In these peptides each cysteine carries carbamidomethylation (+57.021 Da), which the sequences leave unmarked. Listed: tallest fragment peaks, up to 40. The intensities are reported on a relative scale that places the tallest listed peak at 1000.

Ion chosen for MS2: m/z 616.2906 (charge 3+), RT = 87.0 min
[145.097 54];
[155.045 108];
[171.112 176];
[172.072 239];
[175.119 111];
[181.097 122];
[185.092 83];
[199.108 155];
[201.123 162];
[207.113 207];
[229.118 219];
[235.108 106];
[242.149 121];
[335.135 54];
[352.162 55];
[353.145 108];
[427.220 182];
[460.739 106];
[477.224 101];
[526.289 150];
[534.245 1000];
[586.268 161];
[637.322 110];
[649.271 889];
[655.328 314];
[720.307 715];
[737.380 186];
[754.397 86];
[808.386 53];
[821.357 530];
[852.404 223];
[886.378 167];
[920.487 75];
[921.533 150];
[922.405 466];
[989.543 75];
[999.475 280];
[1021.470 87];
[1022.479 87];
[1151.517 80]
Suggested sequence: GNPTVEVEVTTADGNMGR
Certainty: secure, 99%
Precursor error: -1.5 ppm
Intensity explained: 72%
Bonds covered: 9 of 17
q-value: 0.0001
Order taken from the database: G1-N2, P3-E8, N15-G17
Peaks accounted for: [(155.045, "b(2)-NH3"), (171.112, "internal PT-CO"), (172.072, "b(2)"), (175.119, "y(1)"), (181.097, "internal PT-H2O"), (199.108, "internal PT"), (201.123, "internal TV"), (229.118, "internal VE"), (352.162, "b(4)-H2O"), (353.145, "b(4)-NH3"), (427.220, "internal PTVE"), (477.224, "y(4)"), (526.289, "internal PTVEV"), (534.245, "y(5)"), (649.271, "y(6)"), (655.328, "internal PTVEVE"), (720.307, "y(7)"), (808.386, "b(8)-H2O"), (821.357, "y(8)"), (922.405, "y(9)"), (1021.470, "y(10)"), (1022.479, "y(10) isotope")]

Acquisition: Digestion protease: trypsin. Fragmentation by HCD.